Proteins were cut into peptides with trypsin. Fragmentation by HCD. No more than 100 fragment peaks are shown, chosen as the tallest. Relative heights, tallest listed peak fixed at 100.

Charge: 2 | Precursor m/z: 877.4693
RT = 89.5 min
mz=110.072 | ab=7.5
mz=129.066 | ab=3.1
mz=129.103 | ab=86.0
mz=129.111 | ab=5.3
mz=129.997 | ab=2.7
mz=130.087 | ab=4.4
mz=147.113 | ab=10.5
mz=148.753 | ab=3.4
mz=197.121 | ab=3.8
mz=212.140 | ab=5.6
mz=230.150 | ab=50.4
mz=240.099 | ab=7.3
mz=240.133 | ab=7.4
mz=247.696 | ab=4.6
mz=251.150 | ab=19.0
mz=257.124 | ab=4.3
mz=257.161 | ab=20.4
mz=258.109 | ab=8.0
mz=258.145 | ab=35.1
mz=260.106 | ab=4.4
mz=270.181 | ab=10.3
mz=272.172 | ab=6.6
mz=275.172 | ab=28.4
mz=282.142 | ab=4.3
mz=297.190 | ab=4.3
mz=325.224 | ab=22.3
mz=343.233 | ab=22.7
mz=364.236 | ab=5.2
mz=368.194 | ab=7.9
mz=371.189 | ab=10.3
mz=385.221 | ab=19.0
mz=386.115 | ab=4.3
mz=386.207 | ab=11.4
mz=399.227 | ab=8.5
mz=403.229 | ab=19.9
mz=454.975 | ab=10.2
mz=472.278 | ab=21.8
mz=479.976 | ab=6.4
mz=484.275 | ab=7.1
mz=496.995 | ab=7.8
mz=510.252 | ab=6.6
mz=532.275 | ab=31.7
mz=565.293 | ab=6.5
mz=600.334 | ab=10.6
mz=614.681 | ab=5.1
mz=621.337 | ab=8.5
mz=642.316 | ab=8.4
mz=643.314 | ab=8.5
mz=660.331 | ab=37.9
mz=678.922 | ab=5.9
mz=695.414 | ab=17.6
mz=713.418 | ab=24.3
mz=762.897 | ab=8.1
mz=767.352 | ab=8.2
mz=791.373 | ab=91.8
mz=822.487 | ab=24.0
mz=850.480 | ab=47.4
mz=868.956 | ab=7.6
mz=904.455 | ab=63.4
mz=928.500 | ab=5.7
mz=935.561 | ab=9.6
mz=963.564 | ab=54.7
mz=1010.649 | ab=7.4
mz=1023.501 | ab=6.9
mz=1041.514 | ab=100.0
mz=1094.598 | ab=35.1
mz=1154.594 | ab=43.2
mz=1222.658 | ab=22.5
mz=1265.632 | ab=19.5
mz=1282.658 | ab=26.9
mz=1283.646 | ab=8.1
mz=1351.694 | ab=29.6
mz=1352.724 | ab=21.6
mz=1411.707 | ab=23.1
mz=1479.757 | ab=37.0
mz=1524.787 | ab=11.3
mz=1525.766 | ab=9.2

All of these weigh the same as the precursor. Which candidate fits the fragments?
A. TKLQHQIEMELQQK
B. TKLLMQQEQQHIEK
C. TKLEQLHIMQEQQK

Chosen: C (TKLEQLHIMQEQQK). The number of matched b and y ions is 12 for A, 6 for B and 24 for C.

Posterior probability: 0.99
Labelled peaks: 147.11: y1, 275.17: y2, 403.23: y3, 532.28: y4, 660.33: y5, 791.37: y6, 904.46: y7, 1041.51: y8, 1154.59: y9, 1282.66: y10, 1411.71: y11, 1524.79: y12, 762.90: y12(2+), 230.15: b2, 343.23: b3, 472.28: b4, 600.33: b5, 713.42: b6, 850.48: b7, 963.56: b8, 1094.60: b9, 1222.66: b10, 1351.69: b11, 1479.76: b12, 129.10: y1-H2O, 130.09: y1-NH3, 257.16: y2-H2O, 258.15: y2-NH3, 385.22: y3-H2O, 386.21: y3-NH3, 642.32: y5-H2O, 643.31: y5-NH3, 1023.50: y8-H2O, 1265.63: y10-NH3, 212.14: b2-H2O, 325.22: b3-H2O, 695.41: b6-H2O, 822.49: a7, 868.96: precursor-NH3(2+), 240.10: internal-EQ-H2O, 251.15: internal-LH, 257.12: internal-QQ, 258.11: internal-EQ, 260.11: internal-MQ, 364.24: internal-LHI, 484.28: internal-LEQL, 510.25: internal-HIMQ, 110.07: Imm-H